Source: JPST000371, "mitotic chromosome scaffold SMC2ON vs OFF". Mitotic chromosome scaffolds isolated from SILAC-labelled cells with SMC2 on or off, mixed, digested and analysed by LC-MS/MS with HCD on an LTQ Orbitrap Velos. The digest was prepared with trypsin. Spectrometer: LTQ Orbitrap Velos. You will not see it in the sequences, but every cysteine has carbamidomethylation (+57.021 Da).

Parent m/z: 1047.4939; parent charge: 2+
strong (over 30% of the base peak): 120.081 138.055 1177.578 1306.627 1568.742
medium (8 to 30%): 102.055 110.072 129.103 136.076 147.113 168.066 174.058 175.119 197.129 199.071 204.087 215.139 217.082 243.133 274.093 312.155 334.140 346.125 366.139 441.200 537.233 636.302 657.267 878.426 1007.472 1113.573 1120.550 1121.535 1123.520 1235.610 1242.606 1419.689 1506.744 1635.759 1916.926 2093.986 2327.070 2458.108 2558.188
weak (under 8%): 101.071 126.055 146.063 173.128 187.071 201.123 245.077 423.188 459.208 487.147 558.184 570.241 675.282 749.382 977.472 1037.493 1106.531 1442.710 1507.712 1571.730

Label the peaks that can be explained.
ion	m/z
a1	102.055
y1-H2O	129.103
y1	147.113
y2-NH3	201.123
a2	215.139
b2	243.133
b3-H2O	312.155
SEE internal	346.125
b4-H2O	441.200
b4	459.208
y5	537.233
b5-H2O	570.241
y6	636.302
b6-H2O	657.267
b6	675.282
y7	749.382
y8	878.426
y9	1007.472
y11-CH4SO	1113.573
y10	1120.550
y11	1177.578
y12	1306.627
y13	1419.689
y14	1506.744
y15	1635.759
parent	2093.986

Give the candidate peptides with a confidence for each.
ELSEESLEGLEEIVM[Oxidation]DGAK - 99%

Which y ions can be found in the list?
y1, y5, y6, y7, y8, y9, y10, y11, y12, y13, y14 and y15.

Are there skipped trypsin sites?
The peptide contains none.